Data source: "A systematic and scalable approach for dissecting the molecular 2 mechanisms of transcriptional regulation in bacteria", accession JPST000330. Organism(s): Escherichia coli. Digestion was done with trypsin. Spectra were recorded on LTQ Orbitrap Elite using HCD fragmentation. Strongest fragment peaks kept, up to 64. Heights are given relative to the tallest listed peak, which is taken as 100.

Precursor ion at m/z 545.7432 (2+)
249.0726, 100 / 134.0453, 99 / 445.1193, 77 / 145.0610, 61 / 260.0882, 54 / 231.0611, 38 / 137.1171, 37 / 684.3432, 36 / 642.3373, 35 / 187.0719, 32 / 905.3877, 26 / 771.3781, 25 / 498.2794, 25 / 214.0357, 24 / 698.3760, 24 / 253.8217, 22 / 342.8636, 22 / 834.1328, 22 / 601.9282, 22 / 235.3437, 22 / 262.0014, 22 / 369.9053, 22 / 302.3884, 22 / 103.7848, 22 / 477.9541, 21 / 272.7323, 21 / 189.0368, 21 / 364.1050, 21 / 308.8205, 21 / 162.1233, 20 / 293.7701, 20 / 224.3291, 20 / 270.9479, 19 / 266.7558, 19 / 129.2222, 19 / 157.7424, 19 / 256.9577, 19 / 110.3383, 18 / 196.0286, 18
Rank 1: SGDFK[Label:13C(6)15N(2)]VEADD
Estimated confidence: confident, 99%
Monoisotopic mass: 1089.4706 Da | Mass error: +1.2 ppm | Backbone bonds with an ion: 6 of 9 | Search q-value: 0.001 | Source protein: Cyclic pyranopterin monophosphate synthase (moaC, P0A740) | Residues: 152-161 | Measured neutral mass: 1089.472 Da | Order not shown by the fragments: S1-G2, F4-V6
Interpreted peaks:
249.0726, 100 (y2) / 134.0453, 99 (y1) / 445.1193, 77 (unknown) / 145.0610, 61 (b2) / 260.0882, 54 (b3) / 231.0611, 38 (y2-H2O) / 137.1171, 37 (unknown) / 684.3432, 36 (unknown) / 642.3373, 35 (b6) / 187.0719, 32 (unknown) / 905.3877, 26 (unknown) / 771.3781, 25 (b7) / 498.2794, 25 (int(DFK[Label:13C(6)15N(2)]V)) / 214.0357, 24 (unknown) / 698.3760, 24 (unknown) / 253.8217, 22 (unknown) / 342.8636, 22 (unknown) / 834.1328, 22 (unknown) / 601.9282, 22 (unknown) / 235.3437, 22 (unknown) / 262.0014, 22 (unknown) / 369.9053, 22 (unknown) / 302.3884, 22 (unknown) / 103.7848, 22 (unknown) / 477.9541, 21 (unknown) / 272.7323, 21 (unknown) / 189.0368, 21 (unknown) / 364.1050, 21 (unknown) / 308.8205, 21 (unknown) / 162.1233, 20 (unknown) / 293.7701, 20 (unknown) / 224.3291, 20 (unknown) / 270.9479, 19 (unknown) / 266.7558, 19 (unknown) / 129.2222, 19 (unknown) / 157.7424, 19 (unknown) / 256.9577, 19 (unknown) / 110.3383, 18 (unknown) / 196.0286, 18 (unknown)